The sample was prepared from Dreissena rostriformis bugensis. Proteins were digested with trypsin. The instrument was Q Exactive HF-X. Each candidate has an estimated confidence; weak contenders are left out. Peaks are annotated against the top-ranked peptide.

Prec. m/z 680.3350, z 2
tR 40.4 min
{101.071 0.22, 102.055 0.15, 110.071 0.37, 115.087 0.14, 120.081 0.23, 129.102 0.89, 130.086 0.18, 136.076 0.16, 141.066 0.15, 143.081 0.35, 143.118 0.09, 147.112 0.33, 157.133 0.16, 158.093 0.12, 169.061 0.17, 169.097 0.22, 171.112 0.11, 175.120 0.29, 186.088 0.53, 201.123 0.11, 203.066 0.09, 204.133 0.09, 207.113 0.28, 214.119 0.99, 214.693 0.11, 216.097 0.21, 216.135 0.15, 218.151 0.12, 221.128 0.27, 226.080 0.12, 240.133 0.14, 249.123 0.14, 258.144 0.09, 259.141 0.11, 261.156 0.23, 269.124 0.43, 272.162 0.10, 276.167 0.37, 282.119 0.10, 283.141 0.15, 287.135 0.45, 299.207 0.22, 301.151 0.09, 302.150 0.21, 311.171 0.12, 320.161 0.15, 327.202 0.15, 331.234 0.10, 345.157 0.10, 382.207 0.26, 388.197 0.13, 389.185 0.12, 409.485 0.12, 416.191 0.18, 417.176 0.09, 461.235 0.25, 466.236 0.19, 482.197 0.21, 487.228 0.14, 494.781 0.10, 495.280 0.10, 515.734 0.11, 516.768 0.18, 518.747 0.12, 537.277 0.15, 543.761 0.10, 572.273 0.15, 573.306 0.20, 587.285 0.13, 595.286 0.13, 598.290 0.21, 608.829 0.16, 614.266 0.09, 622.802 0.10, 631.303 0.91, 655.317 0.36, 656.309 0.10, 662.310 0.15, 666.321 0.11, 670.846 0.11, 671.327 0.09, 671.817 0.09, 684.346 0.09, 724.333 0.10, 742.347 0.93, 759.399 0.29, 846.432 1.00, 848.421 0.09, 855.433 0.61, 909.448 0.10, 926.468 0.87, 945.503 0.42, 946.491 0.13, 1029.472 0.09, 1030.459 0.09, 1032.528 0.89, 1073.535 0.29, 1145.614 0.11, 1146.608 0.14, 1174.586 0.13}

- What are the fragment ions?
  147.11 -> y1, 261.16 -> y2, 461.24 -> y4, 598.29 -> y5, 655.32 -> y6, 742.35 -> y7, 855.43 -> y8, 926.47 -> y9, 1073.54 -> y10, 537.28 -> y10 2+, 1174.59 -> y11, 186.09 -> b2, 287.14 -> b3, 129.10 -> y1-H2O, 130.09 -> y1-NH3, 724.33 -> y7-H2O, 909.45 -> y9-NH3, 169.06 -> b2-NH3, 269.12 -> b3-H2O, 416.19 -> b4-H2O, 417.18 -> b4-NH3, 487.23 -> b5-H2O, 158.09 -> a2, 259.14 -> a3, 671.33 -> precursor-H2O 2+, 671.82 -> precursor-NH3 2+, 240.13 -> internal ISG-H2O, 258.14 -> internal ISG, 272.16 -> internal AIS, 282.12 -> internal SGH, 302.15 -> internal TFA-H2O, 320.16 -> internal TFA, 102.06 -> E immonium, 110.07 -> H immonium, 120.08 -> F immonium

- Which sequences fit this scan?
  ANTFAISGHAENK
Confidence in the match: confident, 99%

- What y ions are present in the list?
  y1, y2, y4, y5, y6, y7, y8, y9, y10 and y11.

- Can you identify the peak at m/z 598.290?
  m/z 598.290, ion y5, the last 5 residues (HAENK), charge 1+.